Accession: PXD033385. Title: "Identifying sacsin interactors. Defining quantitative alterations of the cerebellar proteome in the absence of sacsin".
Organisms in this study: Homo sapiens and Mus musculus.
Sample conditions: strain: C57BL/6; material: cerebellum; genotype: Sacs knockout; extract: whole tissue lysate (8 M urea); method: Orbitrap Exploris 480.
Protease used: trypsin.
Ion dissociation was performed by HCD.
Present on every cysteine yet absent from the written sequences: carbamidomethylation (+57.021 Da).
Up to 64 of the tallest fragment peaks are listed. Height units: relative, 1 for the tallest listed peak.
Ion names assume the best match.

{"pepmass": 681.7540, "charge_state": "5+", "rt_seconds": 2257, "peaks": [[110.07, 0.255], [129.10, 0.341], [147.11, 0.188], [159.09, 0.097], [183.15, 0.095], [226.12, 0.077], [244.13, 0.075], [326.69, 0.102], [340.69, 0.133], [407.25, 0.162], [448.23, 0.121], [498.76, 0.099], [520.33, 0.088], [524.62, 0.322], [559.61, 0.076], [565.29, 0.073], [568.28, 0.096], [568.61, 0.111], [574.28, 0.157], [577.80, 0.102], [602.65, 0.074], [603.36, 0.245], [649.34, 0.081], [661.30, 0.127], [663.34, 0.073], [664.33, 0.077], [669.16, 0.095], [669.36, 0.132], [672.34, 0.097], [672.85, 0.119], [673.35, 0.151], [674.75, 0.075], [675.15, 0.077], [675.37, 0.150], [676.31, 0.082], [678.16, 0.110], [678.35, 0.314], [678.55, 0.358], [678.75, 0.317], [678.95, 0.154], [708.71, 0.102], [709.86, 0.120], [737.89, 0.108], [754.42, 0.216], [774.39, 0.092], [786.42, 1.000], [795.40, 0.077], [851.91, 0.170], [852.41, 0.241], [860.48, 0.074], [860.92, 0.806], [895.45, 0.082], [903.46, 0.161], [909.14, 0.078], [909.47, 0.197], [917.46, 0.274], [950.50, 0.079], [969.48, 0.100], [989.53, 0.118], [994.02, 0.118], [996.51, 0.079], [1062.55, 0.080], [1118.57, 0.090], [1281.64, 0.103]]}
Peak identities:
- 147.11: y1 +K
- 603.36: y5
- 860.48: y7 +EK
- 989.53: y8 +E
- 1118.57: y9 +E
- 737.89: y12^2 +IDK
- 786.42: y13^2 +P
- 524.62: y13^3
- 950.50: y16^2 +TNI
- 994.02: y17^2 +S
- 1062.55: y18^2 +H
- 708.71: y18^3
- 909.14: y23^3
- 407.25: b3 +LRH
- 520.33: b4 +L
- 340.69: b5^2 +C
- 895.45: b7 +TN
- 448.23: b7^2
- 996.51: b8 +T
- 498.76: b8^2
- 1281.64: b10 +WV
- 709.86: b11^2 +H
- 860.92: b14^2 +STN
- 574.28: b14^3
- 917.46: b15^2 +I
- 129.10: y1-H2O
- 672.34: y11-H2O^2
- 672.85: y11-NH3^2
- 754.42: y13-CH4SO^2
- 663.34: b5-NH3
- 795.40: b13-NH3^2
- 851.91: b14-H2O^2
- 852.41: b14-NH3^2
- 678.16: precursor-H2O^5
- 678.35: precursor-NH3^5
- 244.13: internal DK
- 110.07: imm. H
- 159.09: imm. W
- 673.35: y11-NH3^2+i
- 678.55: precursor-NH3^5+i
- 678.75: precursor-NH3^5+2i
- 678.95: precursor-NH3^5+3i
Candidate: LRHLCTNTWVHSTNIPIDKEEEKPVM[Oxidation]LK (prob. 99%)
Mods: oxidation on M26 | Theoretical neutral mass: 3403.7381 Da | Error: -1.3 ppm | Matched intensity: 78% | Backbone bonds with an ion: 16 of 27 | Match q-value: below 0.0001